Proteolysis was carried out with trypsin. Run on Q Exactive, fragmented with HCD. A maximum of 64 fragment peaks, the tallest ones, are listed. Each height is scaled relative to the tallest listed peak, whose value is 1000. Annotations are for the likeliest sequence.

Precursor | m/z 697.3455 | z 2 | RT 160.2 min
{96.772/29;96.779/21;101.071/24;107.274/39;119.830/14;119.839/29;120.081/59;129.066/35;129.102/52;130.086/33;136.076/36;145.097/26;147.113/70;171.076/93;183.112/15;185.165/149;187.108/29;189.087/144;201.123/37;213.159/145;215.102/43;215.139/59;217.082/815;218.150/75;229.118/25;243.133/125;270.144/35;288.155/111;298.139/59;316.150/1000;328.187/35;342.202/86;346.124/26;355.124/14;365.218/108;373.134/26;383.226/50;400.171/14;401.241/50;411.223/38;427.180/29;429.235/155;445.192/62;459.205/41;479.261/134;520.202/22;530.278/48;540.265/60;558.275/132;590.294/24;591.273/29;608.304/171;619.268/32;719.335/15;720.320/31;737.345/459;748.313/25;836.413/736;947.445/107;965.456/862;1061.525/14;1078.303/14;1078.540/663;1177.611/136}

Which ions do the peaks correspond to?
immonium F = 120.08, y1-H2O = 129.10, y1-NH3 = 130.09, y1 = 147.11, int. VL-CO = 185.17, int. DV-CO = 187.11, a2 = 189.09, y2-NH3 = 201.12, int. VL = 213.16, int. DV = 215.10, int. LE-CO = 215.14, b2 = 217.08, y2 = 218.15, int. EV = 229.12, int. LE = 243.13, a3 = 288.16, b3-H2O = 298.14, b3 = 316.15, int. DVL = 328.19, int. VLE = 342.20, int. EEN-H2O = 355.12, y3 = 365.22, int. EEN = 373.13, a4 = 401.24, b4-H2O = 411.22, b4 = 429.24, y4 = 479.26, int. EENF = 520.20, a5 = 530.28, b5-H2O = 540.27, b5 = 558.28, y5-H2O = 590.29, y5-NH3 = 591.27, y5 = 608.30, y6-H2O = 719.34, y6-NH3 = 720.32, y6 = 737.35, y7 = 836.41, y8-H2O = 947.45, y8 = 965.46, y9 = 1078.54, y10 = 1177.61

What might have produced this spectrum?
{"TDVLEVEENFAK": "99%"}

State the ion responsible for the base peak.
The m/z 316.150 peak is b3, meaning the first 3 residues (TDV), charge 1+.

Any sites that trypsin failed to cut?
No.